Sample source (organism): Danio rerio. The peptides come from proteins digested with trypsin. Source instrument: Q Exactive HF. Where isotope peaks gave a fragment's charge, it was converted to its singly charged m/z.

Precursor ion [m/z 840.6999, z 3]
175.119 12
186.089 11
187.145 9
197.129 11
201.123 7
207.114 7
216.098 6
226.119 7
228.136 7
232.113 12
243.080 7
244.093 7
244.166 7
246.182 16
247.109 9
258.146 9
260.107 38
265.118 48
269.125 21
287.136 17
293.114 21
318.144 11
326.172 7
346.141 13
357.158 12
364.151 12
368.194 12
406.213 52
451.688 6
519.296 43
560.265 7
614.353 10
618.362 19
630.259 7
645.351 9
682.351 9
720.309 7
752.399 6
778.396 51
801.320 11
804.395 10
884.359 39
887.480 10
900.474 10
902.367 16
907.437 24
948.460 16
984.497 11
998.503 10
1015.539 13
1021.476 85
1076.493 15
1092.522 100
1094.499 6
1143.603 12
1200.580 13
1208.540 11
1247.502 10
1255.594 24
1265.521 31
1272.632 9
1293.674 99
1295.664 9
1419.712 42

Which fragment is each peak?
246.182 -> y2 +VK, 406.213 -> y3 +C(cam), 519.296 -> y4 +L, 618.362 -> y5 +V, 778.396 -> y6 +C(cam), 907.437 -> y7 +E, 1021.476 -> y8 +N, 1092.522 -> y9 +A, 1255.594 -> y10 +Y, 293.114 -> b2 +EY, 364.151 -> b3 +A, 560.265 -> b5 +PV, 720.309 -> b6 +C(cam), 1265.521 -> b12, 346.141 -> b3-18, 1247.502 -> b12-18, 265.118 -> a2, 186.089 -> internal-AN, 197.129 -> internal-PV, 216.098 -> internal-NT, 232.113 -> internal-VC(cam)-28, 244.093 -> internal-NE, 260.107 -> internal-VC(cam), 357.158 -> internal-PVC(cam), 630.259 -> internal-PVC(cam)GTD

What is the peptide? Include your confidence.
1. EYAPVC(cam)GTDGNTYANEC(cam)VLC(cam)VK (99%)

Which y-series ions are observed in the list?
y2, y3, y4, y5, y6, y7, y8, y9 and y10.

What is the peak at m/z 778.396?
The peak at m/z 778.396 is assigned to y6, which represents the last 6 residues (CVLCVK), charge 1+.